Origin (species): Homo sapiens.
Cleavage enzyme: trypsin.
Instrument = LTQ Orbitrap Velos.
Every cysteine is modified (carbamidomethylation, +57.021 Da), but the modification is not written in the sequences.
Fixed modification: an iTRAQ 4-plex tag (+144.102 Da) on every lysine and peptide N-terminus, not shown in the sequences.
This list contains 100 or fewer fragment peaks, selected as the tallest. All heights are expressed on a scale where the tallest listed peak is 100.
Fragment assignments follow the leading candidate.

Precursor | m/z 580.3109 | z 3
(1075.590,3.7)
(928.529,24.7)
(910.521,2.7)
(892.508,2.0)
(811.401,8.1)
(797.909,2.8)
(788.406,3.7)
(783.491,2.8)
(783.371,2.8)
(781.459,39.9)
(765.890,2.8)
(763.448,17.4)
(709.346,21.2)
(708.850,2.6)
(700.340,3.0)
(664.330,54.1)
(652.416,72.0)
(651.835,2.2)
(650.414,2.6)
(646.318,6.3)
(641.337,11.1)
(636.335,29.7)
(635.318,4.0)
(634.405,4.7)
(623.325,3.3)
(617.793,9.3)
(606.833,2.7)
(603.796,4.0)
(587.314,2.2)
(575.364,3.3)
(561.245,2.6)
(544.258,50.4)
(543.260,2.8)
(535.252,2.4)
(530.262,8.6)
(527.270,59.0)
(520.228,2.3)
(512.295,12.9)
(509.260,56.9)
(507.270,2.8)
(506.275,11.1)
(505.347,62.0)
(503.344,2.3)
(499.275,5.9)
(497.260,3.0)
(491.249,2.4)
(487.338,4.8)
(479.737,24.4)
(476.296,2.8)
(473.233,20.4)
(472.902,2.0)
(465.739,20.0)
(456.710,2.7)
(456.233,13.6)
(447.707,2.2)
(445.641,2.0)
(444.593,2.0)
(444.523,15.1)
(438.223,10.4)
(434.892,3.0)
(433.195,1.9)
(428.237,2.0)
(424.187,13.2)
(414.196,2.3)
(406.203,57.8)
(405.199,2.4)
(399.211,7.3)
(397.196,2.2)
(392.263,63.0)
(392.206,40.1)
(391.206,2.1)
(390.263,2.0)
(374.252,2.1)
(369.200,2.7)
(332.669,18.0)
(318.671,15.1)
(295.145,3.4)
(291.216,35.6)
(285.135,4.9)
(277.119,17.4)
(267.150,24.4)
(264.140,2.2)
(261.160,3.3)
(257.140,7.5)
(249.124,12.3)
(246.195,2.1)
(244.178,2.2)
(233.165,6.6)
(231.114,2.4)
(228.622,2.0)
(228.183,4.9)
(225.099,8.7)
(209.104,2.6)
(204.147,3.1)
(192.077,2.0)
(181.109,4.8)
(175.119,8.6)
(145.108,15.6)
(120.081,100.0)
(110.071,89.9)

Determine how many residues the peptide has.
The peptide has 12 residues.

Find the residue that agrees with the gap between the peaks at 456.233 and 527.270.
That is a gap of 71.037, so it matches alanine (A) (residue mass 71.037).

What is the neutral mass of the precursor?
By the relation M = (m/z − 1.00728) × 3, M is 1737.911 Da.

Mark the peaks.
imm(H) (110.071), imm(F) (120.081), cleaved tag (145.108), internal AH-CO (181.109), a1 (204.147), internal AH (209.104), internal HS (225.099), b3 2+ (228.622), internal FL-CO (233.165), internal FE-CO (249.124), internal HF-CO (257.140), internal FL (261.160), b4 2+ (264.140), internal FF-CO (267.150), internal FE (277.119), internal HF (285.135), y1 (291.216), internal FF (295.145), b5 2+ (332.669), b2 (369.200), y2-H2O (374.252), y2 (392.263), b6-H2O 2+ (397.196), b6 2+ (406.203), internal FFE (424.187), a3 (428.237), internal HSAH (433.195), b3-H2O (438.223), b3 (456.233), b7 2+ (479.737), y3-H2O (487.338), internal EFLT (491.249), a4 (499.275), y3 (505.347), b4-H2O (509.260), b4 (527.270), b8-H2O 2+ (535.252), b8 2+ (544.258), internal HFFE (561.245), y8 2+ (606.833), b9 2+ (617.793), y4-H2O (634.405), a5 (636.335), b5-H2O (646.318), y4 (652.416), b5 (664.330), y5-H2O (763.448), y5 (781.459), b6 (811.401), y6-H2O (910.521), y6 (928.529), y7 (1075.590)

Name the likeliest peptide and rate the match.
SHSAHFFEFLTK [very high]

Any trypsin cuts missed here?
None were missed.